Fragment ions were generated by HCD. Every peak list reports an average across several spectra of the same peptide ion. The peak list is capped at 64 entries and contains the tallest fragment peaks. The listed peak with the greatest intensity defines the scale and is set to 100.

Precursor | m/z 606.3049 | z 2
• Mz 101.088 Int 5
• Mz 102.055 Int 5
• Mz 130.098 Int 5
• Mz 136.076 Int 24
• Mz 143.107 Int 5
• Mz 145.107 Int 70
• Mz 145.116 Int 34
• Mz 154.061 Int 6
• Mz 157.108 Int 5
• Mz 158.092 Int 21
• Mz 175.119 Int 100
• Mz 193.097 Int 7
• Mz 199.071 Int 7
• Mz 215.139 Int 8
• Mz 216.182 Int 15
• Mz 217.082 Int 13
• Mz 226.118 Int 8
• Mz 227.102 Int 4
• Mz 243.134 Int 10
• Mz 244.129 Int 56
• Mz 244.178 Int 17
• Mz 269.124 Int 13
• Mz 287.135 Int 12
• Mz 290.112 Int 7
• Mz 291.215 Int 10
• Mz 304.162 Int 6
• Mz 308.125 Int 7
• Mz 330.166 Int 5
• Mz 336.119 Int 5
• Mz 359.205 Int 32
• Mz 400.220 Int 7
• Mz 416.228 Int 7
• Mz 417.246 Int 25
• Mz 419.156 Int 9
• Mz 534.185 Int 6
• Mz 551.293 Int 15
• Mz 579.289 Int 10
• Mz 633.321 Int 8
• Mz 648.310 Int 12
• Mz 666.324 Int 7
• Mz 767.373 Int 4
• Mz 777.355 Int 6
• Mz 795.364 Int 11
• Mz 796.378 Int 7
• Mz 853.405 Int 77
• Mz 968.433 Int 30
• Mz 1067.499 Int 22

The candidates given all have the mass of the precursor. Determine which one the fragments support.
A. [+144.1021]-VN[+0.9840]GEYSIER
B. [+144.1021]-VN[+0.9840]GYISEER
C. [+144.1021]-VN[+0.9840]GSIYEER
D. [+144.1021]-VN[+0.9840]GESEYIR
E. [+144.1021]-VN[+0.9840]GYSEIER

E

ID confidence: confident
Matched peaks:
- y1, 175.12
- y7, 853.41
- intact tag, 145.11
- b2, 359.21
- y8, 968.43
- y3, 417.25
- Y immonium, 136.08
- y1-NH3, 158.09
- b1, 244.18
- a1, 216.18
- a4, 551.29
- SE internal, 217.08
- y2-NH3, 287.14
- b5-H2O, 648.31
- b6, 795.36
- b4, 579.29
- EI internal, 243.13
- y5, 633.32
- EI-CO internal, 215.14
- y3-NH3, 400.22
- y6, 796.38
- b3, 416.23
- SE-H2O internal, 199.07
- GYS-H2O internal, 290.11
- GYS internal, 308.13
- b5, 666.32
- y2, 304.16
- b6-H2O, 777.36
- y1-H2O, 157.11
- E immonium, 102.06
- N[+0.9840]GY internal, 336.12
- SEI internal, 330.17
- a6, 767.37